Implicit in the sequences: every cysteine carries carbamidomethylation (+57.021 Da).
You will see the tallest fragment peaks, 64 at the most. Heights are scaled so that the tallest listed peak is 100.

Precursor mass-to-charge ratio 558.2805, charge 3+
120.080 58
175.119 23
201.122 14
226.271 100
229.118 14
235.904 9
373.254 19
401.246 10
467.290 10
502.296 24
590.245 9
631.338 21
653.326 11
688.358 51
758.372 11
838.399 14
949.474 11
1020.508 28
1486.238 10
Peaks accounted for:
ion	m/z
F immonium	120.080
y1	175.119
a2	201.122
b2	229.118
y3	373.254
y4	502.296
y5	631.338
b6	653.326
y6	688.358
b8	838.399
y8	949.474
y9	1020.508
Ranked matches:
1. LDSTHVANFGEEVVR (confidence 99%)
Modifications: none; Elemental formula: C72H113N21O25; Mass error: -1.2 ppm; Share of listed intensity explained: 65%; Cleavages seen: 9 of 14; Protein match: Uncharacterized protein (CHLRE_07g332300v5, A0A2K3DJX6); Protein positions: 610-624; Protein's organism: Chlamydomonas reinhardtii; Precursor neutral mass: 1671.820 Da; Order not shown by the fragments: L1-D2, S3-V6

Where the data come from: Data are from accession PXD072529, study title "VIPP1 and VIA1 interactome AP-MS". Organisms in this study: Synechocystis sp. PCC 6803 and Chlamydomonas reinhardtii. Experimental condition: extract: co-immunoprecipitation eluate, in-gel trypsin digest. The peptides come from proteins digested with trypsin. Ion dissociation was performed by HCD.